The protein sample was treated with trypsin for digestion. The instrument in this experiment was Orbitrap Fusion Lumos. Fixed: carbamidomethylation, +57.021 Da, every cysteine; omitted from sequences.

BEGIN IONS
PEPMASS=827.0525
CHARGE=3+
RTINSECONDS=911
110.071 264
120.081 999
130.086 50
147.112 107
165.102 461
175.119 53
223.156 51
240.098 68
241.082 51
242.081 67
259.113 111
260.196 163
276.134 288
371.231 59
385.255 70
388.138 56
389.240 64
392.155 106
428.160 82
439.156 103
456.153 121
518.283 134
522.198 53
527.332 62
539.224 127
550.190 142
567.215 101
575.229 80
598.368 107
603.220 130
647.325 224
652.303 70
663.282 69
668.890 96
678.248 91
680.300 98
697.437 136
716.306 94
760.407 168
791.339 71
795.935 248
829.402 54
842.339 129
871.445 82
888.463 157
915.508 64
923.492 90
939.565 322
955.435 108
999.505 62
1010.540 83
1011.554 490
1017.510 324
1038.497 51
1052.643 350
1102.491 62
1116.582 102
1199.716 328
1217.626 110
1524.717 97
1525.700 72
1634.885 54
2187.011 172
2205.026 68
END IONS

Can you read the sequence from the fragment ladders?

For precursor m/z 827.0525 and charge 3+: neutral mass 2478.136 Da.

y series (read from the C-terminus; start 19.018, water plus a proton):
y1 147.112: +128.094 = K
y2 260.196: +113.084 = L/I
y3 389.240: +129.044 = E
y4 518.283: +129.043 = E
y5 647.325: +129.042 = E
y6 760.407: +113.082 = L/I
y7 888.463: +128.056 = Q
y8 1017.510: +129.047 = E
y9 1116.582: +99.072 = V
y10 1217.626: +101.044 = T
y12 1524.717: +307.091 = a mass that would fit C(+57.02) + F
End of the y ladder to MH+: 954.43 = a stretch of undetermined residues

b ladder, read from the N-terminal end, beginning with a proton (1.007):
b2 276.134: +275.127 = a mass that would fit F + Q, or K + M(+15.99)
b? 842.339: +566.205 = a stretch of undetermined residues
b? 955.435: +113.096 = L/I
b? 1102.491: +147.056 = F

Given the precursor mass, the b ion at 1102.491 and the y ion at 1217.626 break bonds that are 160.03 apart: C(+57.02)

These singly charged ions give only part of the sequence: (275.127 Da)(566.205 Da)LFCTVEQLEEELK. Mass does not tell L from I, so L stands for either.

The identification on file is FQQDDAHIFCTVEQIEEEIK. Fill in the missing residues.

Gap 275.127 -> FQ (275.127)
Gap 566.205 -> QDDAH (566.208)
Calculated mass 2478.137 Da; observed 2478.136 Da.

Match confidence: 0.99
Annotation: imm(H) 110.071; imm(F) 120.081; y1-NH3 130.086; y1 147.112; y2 260.196; b2 276.134; y3-H2O 371.231; EEE internal 388.138; y3 389.240; DDAH internal 439.156; y4 518.283; y5 647.325; y6 760.407; b7 842.339; y7-NH3 871.445; y7 888.463; b8 955.435; y8-H2O 999.505; y8 1017.510; y17++ 1038.497; b9 1102.491; y9 1116.582; y10 1217.626; y12 1524.717; y18-NH3 2187.011